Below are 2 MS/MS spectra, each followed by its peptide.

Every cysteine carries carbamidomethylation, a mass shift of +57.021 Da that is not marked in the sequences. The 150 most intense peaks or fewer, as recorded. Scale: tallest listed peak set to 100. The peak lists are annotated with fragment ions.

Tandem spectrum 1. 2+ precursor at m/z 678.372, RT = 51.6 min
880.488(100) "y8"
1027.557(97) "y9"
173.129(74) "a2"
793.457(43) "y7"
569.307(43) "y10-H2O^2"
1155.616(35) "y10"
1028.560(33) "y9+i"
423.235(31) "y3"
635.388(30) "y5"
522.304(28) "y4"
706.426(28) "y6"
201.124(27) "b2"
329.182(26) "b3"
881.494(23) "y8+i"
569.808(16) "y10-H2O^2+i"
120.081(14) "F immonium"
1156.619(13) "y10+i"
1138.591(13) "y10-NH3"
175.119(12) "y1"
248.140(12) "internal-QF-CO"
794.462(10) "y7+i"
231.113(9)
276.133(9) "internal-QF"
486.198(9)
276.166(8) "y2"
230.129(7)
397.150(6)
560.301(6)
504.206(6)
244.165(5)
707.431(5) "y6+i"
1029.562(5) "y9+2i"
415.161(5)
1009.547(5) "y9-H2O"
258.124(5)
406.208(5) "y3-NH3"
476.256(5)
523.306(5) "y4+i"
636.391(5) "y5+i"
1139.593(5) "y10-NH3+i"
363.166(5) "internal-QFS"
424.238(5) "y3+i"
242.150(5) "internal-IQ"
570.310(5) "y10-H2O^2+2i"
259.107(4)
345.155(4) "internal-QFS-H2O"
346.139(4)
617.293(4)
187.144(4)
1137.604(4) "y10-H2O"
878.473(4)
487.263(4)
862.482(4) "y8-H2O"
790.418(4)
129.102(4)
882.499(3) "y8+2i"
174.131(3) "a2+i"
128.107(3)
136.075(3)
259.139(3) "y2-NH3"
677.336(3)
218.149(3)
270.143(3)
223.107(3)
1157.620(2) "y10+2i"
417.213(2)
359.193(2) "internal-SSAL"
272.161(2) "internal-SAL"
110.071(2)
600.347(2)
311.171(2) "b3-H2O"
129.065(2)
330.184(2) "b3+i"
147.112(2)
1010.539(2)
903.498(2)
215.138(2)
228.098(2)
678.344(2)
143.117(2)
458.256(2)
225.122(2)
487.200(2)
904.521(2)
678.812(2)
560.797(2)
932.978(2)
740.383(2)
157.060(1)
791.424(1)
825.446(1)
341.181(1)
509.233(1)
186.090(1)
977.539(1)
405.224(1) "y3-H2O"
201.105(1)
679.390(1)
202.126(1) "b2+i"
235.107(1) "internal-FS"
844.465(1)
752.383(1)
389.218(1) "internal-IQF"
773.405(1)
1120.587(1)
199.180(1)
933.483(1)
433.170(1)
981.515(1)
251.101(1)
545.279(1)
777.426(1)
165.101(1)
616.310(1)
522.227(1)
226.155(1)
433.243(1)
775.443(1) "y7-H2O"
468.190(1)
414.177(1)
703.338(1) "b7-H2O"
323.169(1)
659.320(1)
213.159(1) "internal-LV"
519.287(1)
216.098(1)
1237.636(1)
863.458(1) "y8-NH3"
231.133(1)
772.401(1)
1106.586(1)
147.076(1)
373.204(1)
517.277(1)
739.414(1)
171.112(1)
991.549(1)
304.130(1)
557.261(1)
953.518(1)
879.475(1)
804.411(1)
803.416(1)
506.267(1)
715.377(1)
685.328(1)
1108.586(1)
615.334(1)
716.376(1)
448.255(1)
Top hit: SIQFSSALVFTR - 99%

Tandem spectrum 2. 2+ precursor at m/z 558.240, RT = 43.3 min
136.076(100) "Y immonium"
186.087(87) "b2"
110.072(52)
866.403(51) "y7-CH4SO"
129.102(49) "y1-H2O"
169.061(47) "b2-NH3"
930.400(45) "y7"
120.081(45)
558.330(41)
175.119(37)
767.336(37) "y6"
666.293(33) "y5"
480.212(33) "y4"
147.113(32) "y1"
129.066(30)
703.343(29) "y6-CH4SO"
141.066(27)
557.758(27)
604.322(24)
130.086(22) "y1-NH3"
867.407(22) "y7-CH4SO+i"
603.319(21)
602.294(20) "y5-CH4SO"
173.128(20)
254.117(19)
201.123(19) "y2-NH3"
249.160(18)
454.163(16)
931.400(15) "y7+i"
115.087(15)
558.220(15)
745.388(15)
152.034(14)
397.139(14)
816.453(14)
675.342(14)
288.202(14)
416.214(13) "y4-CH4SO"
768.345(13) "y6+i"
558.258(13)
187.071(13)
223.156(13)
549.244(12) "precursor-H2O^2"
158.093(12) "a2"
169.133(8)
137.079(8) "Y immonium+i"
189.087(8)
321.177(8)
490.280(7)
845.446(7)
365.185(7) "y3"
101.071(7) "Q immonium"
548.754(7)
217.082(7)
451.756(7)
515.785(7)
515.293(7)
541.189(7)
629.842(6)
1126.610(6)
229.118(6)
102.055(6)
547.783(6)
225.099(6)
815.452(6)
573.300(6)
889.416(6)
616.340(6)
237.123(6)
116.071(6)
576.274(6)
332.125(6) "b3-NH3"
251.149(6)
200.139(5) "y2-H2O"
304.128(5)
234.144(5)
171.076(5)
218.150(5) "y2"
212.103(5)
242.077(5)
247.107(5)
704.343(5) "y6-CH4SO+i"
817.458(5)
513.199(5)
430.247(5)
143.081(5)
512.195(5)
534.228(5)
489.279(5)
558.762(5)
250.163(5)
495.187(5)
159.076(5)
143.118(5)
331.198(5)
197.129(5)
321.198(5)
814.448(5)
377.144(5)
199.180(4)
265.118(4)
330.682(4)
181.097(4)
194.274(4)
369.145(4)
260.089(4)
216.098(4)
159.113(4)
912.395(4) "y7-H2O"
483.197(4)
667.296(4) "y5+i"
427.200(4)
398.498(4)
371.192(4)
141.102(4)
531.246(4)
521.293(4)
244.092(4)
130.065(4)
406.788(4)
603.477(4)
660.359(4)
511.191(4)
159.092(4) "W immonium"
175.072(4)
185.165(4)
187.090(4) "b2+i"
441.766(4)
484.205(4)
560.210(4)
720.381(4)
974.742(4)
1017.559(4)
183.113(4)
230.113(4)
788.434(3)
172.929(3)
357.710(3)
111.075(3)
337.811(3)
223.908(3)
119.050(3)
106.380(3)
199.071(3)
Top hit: GQYTWDM[+15.9949]AK - 90%

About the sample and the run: The sample originates from Homo sapiens. The peptide ions were fragmented by HCD.